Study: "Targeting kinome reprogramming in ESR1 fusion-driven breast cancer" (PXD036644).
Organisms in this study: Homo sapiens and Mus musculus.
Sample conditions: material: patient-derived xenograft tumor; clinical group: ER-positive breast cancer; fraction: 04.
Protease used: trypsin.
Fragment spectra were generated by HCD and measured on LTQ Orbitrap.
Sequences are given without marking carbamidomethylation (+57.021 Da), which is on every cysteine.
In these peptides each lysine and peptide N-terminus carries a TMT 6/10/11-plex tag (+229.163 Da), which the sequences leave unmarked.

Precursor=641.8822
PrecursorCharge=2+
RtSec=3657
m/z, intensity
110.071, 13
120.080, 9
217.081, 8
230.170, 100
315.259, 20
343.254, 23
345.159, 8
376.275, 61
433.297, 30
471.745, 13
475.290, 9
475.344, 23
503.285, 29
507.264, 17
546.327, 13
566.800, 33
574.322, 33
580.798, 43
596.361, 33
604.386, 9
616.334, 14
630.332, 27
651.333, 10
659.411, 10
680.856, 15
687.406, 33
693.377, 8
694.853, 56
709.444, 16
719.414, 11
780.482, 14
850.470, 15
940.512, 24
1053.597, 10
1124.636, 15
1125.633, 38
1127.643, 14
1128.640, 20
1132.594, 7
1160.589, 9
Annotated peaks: 376.275 y1 +K, 433.297 y2 +G, 596.361 y3 +Y, 709.444 y4 +L, 780.482 y5 +A, 940.512 y6 +C, 343.254 b1 +L, 503.285 b2 +C, 574.322 b3 +A, 687.406 b4 +L, 850.470 b5 +Y, 315.259 a1, 475.290 a2, 546.327 a3, 659.411 a4, 345.159 int CAL, 230.170 tag ion
Best hit: LCALYGK
Estimated probability: 99%
Elemental formula: C53[13C]8H101N11[15N]2O14S
Monoisotopic mass: 1281.7521 Da
Precursor error: -1.7 ppm
Intensity explained: 53%
Backbone bonds with an ion: 6 of 6
Residues whose order the peaks leave open: none